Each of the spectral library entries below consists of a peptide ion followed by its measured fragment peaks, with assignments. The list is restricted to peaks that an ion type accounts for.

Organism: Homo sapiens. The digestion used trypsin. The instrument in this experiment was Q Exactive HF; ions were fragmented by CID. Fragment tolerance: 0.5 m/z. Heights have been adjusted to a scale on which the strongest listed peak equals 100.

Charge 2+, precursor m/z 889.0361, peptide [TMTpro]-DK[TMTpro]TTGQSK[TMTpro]
1358.81 : 18.7 "y7 13C"
1357.84 : 50.2 "y7"
1326.72 : 30.4 "b7"
1240.71 : 10.7 "b6 13C"
1239.77 : 45.3 "b6"
1054.58 : 16.1 "b4"
953.59 : 24.8 "b3"
925.49 : 25.6 "y6"
880.19 : 72.4 "parent-H2O++"
853.47 : 13.3 "b2 13C"
852.49 : 26.1 "b2"
825.37 : 13.6 "y5 13C"
824.47 : 33.8 "y5"
723.45 : 42.0 "y4"
679.43 : 100.0 "y7++"
538.37 : 40.3 "y2"
451.31 : 20.6 "y1"
420.32 : 38.5 "b1"
Match confidence: very strong

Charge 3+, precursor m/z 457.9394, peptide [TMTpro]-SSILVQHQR
706.37 : 15.5 "b4 13C"
705.41 : 69.3 "b4"
667.35 : 47.3 "y5"
599.42 : 15.8 "b8++"
593.30 : 21.2 "b3 13C"
592.34 : 89.1 "b3"
569.25 : 16.9 "y4 13C"
568.24 : 86.3 "y4"
535.37 : 21.1 "b7++"
479.20 : 15.5 "b2"
452.05 : 41.6 "parent-H2O+++"
451.34 : 17.9 "a2"
441.34 : 28.3 "y3 13C"
440.27 : 100.0 "y3"
390.97 : 30.9 "y6++"
353.13 : 43.0 "b4++"
344.20 : 35.7 "b4-H2O++"
334.30 : 56.2 "y5++"
303.19 : 19.7 "y2"
Match confidence: very strong

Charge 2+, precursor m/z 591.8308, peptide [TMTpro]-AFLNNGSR
1008.54 : 17.9 "b7"
808.60 : 35.6 "y7 13C"
807.46 : 60.6 "y7"
750.42 : 32.4 "b4"
732.36 : 12.1 "b4-H2O"
660.34 : 14.3 "y6"
636.42 : 23.9 "b3"
583.13 : 100.0 "parent-H2O++"
523.34 : 22.1 "b2"
404.32 : 34.8 "y7++"
376.26 : 38.3 "b1"
Match confidence: very strong

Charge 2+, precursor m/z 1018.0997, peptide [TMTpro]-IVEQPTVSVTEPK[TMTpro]
1617.88 : 15.8 "y12"
1518.80 : 10.0 "y11"
1488.84 : 17.1 "b11 13C"
1487.82 : 55.2 "b11"
1469.76 : 14.1 "b11-H2O"
1389.79 : 8.5 "y10"
1372.77 : 8.5 "y10-NH3"
1358.82 : 11.7 "b10"
1262.70 : 18.4 "y9 13C"
1261.74 : 55.9 "y9"
1257.78 : 9.0 "b9"
1239.71 : 18.3 "b9-H2O"
1158.66 : 9.1 "b8"
1071.68 : 27.1 "b7"
1053.64 : 14.6 "b7-H2O"
1009.03 : 8.9 "parent-H2O++"
972.57 : 9.9 "b6"
965.65 : 11.3 "y6 13C"
964.54 : 40.9 "y6"
877.51 : 8.7 "y5"
778.46 : 26.7 "y4"
775.41 : 14.9 "b4 13C"
774.46 : 72.1 "b4"
677.38 : 9.7 "y3"
659.38 : 12.3 "y3-H2O"
646.43 : 26.0 "b3"
549.33 : 14.7 "y2 13C"
548.36 : 100.0 "y2"
517.34 : 19.8 "b2"
451.34 : 8.9 "y1"
418.33 : 19.2 "b1"
390.29 : 8.8 "a1"
Match confidence: very strong